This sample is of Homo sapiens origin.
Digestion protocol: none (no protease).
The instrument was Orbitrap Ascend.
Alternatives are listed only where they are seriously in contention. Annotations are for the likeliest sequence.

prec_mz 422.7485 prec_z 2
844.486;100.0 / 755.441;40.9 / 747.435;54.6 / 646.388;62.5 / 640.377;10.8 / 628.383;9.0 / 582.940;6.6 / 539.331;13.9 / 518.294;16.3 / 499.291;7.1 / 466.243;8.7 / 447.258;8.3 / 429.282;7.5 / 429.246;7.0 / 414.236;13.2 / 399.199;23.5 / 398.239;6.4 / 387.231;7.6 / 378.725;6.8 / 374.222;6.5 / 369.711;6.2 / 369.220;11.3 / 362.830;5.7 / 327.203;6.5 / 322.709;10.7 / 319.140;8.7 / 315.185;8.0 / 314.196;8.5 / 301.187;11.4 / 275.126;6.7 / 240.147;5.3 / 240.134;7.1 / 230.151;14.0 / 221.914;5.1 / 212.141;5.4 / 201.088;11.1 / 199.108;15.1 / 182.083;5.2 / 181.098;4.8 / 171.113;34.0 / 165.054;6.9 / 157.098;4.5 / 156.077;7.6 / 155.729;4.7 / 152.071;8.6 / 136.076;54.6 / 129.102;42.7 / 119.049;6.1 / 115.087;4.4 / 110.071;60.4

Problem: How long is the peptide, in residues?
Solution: The peptide has 8 residues.

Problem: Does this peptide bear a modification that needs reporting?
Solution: Modifications to report: none.

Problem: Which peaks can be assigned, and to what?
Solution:
844.486	prec+
646.388	y(6)+
747.435	y(7)+
755.441	b(7)+
171.113	a(2)+
518.294	y(5)+
199.108	b(2)+
230.151	int(TK)
414.236	prec-NH3++
301.187	int(TKA)
369.220	b(7)-H2O++
201.088	y(2)-NH3+
628.383	y(6)-H2O+
314.196	b(6)++
447.258	y(4)+
315.185	y(6)-NH3++
429.282	int(KATK)
499.291	b(5)+
429.246	y(4)-H2O+
327.203	b(3)+
374.222	y(7)++
398.239	b(4)+
369.711	b(7)-NH3++
212.141	int(TK-H2O)
181.098	b(2)-H2O+

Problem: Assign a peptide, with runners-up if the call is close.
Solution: PTKATKQA, probability 0.95